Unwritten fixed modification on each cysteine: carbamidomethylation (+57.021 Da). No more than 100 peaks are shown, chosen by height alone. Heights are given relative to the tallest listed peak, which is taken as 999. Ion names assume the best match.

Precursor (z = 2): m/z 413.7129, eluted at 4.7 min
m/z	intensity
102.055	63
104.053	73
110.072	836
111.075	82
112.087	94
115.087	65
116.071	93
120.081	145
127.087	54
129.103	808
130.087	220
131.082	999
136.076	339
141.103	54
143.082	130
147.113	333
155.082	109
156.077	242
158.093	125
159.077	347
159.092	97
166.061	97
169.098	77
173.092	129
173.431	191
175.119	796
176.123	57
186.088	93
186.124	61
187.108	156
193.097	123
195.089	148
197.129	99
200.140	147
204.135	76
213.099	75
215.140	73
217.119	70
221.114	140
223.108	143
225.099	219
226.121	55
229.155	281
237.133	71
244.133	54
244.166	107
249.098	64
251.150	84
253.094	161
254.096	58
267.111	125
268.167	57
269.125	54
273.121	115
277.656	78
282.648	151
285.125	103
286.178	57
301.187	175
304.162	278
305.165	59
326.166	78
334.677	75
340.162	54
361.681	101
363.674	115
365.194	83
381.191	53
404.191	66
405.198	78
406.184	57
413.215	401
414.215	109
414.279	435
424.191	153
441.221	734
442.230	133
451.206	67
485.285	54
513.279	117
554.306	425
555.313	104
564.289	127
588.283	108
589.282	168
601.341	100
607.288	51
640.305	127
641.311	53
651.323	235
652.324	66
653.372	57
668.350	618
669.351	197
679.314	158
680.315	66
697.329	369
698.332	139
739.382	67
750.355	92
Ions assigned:
m/z 175.119: y1
m/z 304.162: y2
m/z 441.221: y3
m/z 554.306: y4
m/z 277.656: y4²⁺
m/z 668.350: y5
m/z 334.677: y5²⁺
m/z 739.382: y6
m/z 159.077: b2
m/z 273.121: b3
m/z 158.093: y1-NH3
m/z 424.191: y3-NH3
m/z 651.323: y5-NH3
m/z 326.166: y5-NH3²⁺
m/z 361.681: y6-NH3²⁺
m/z 131.082: a2
m/z 405.198: precursor-NH3²⁺
m/z 186.088: internal AN
m/z 249.098: internal HE-H2O
m/z 251.150: internal LH
m/z 267.111: internal HE
m/z 365.194: internal NLH
m/z 102.055: immonium E
m/z 110.072: immonium H
m/z 112.087: immonium R-NH3
m/z 111.075: immonium H M+1
m/z 176.123: y1 M+1
m/z 305.165: y2 M+1
m/z 555.313: y4 M+1
m/z 652.324: y5-NH3 M+1
m/z 669.351: y5 M+1
Top hit: SANLHER
Est. probability: 99%
Other possibilities: none
Share of listed intensity explained: 44%
Bonds covered: 6 of 6
Observed mass: 825.411 Da
Specificity: one end was not made by the enzyme

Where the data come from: Species of origin: Arabidopsis thaliana. Protease: trypsin. The mass spectrometer used was Q Exactive, with HCD as the fragmentation method.